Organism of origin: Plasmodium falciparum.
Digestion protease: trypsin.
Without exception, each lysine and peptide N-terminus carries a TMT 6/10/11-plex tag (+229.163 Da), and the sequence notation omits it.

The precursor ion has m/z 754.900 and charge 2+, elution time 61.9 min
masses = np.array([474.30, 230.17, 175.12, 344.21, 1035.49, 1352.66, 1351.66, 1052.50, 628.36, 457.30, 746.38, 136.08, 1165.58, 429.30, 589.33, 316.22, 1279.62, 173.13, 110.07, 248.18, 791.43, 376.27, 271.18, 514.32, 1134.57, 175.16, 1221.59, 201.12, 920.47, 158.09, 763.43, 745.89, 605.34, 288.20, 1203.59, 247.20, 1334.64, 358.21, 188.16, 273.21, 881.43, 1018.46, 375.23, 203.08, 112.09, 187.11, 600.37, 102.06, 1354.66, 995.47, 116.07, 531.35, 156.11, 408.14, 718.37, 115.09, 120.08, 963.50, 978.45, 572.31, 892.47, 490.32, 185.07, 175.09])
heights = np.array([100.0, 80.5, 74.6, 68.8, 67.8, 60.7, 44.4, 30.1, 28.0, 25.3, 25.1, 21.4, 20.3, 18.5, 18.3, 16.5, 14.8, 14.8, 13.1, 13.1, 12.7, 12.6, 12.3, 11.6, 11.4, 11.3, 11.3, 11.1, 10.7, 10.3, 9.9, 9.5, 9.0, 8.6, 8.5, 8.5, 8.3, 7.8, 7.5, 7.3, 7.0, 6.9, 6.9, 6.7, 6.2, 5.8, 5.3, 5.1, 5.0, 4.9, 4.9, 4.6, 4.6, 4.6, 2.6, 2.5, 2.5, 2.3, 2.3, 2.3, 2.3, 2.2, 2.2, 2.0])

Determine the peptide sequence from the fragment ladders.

The uncharged mass of the precursor at m/z 754.900 (2+) is 1507.785 Da.

Reading from the C-terminal end, the y series starts at water plus a proton (19.018):
y1 175.12: +156.10 = R
y2 288.20: +113.08 = L/I
y3 375.23: +87.03 = S
y4 474.30: +99.07 = V
y5 589.33: +115.03 = D
y6 718.37: +129.04 = E
y7 881.43: +163.06 = Y
y8 995.47: +114.04 = N
y9 1052.50: +57.03 = G
y10 1165.58: +113.08 = L/I
Whole peptide (MH+) minus the last y ion: 343.21 = N with the terminal +229.16

Starting from a proton (1.007), the b series reads from the N-terminus:
b1 344.21: +343.20 = N with the terminal +229.16
b2 457.30: +113.09 = L/I
b3 514.32: +57.02 = G
b4 628.36: +114.04 = N
b5 791.43: +163.07 = Y
b6 920.47: +129.04 = E
b7 1035.49: +115.02 = D
b8 1134.57: +99.08 = V
b9 1221.59: +87.02 = S
Subtracting water and the last b ion from MH+: 269.19 = a mass that would fit L/I + R

Answer: the peptide is NIGNYEDVSIR, with calculated mass 1507.783 Da. These steps cannot tell L from I.

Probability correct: 99%
Fragment ions:
ion	m/z
Imm-E	102.06
Imm-R-NH3	112.09
Imm-Y	136.08
y1-NH3	158.09
int(SI-CO)	173.13
y1	175.12
int(VS)	187.11
int(SI)	201.12
cleaved tag	230.17
y2-NH3	271.18
y2	288.20
a1	316.22
b1	344.21
y3-NH3	358.21
y3	375.23
int(YED)	408.14
a2	429.30
b2	457.30
y4	474.30
b3	514.32
y5-NH3	572.31
y5	589.33
a4	600.37
b4	628.36
y6	718.37
p-H2O++	745.89
p-NH3++	746.38
a5	763.43
b5	791.43
y7	881.43
a6	892.47
b6	920.47
y8-NH3	978.45
y8	995.47
b7-NH3	1018.46
b7	1035.49
y9	1052.50
b8	1134.57
y10	1165.58
b9-H2O	1203.59
b9	1221.59